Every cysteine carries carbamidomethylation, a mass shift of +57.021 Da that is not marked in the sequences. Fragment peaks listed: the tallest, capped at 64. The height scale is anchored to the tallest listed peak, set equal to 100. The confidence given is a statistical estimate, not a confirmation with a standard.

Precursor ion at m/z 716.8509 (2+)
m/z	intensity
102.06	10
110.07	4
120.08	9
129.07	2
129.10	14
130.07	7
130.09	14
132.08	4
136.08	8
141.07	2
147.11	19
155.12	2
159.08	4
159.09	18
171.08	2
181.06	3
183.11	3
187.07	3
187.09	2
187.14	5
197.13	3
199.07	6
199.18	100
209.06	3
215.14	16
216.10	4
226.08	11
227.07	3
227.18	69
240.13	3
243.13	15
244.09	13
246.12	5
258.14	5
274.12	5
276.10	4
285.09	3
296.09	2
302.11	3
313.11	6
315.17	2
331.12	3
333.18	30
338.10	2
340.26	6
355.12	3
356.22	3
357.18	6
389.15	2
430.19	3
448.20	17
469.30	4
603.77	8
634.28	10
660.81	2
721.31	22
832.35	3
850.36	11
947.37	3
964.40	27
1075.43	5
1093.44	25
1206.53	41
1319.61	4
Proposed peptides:
  ILLENESWDGEK	0.99
PTMs: none | Elemental formula: C63H97N15O23 | Calculated mass: 1431.6882 Da | Explained intensity: 86% | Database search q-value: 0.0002 | Residues whose order the peaks leave open: G10-E11
Peaks accounted for: E immonium 102.06, y1-H2O 129.10, y1-NH3 130.09, y1 147.11, int. GE-CO 159.08, W immonium 159.09, int. GE 187.07, a2 199.18, int. LE-CO 215.14, int. EN-CO 216.10, int. EN-H2O 226.08, b2 227.18, int. LE 243.13, int. EN 244.09, int. SW-CO 246.12, y2-H2O 258.14, int. SW 274.12, int. WD 302.11, int. NES-H2O 313.11, y3-H2O 315.17, int. NES 331.12, y3 333.18, b3 340.26, int. LLE 356.22, int. LEN 357.18, int. SWD 389.15, y4-H2O 430.19, y4 448.20, b4 469.30, y10^2+ 603.77, y5 634.28, y6 721.31, y7-H2O 832.35, y7 850.36, y8-NH3 947.37, y8 964.40, y9-H2O 1075.43, y9 1093.44, y10 1206.53, y11 1319.61

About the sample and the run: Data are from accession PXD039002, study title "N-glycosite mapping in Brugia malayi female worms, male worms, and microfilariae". The biological source of the sample is Brugia malayi. Sample details: material: microfilariae; time: microfilariae; treatment: PNGase F deglycosylation in 18O water; extract: total tryptic peptides (no enrichment). Proteins were cut into peptides with trypsin. Data were collected with HCD fragmentation on Q Exactive.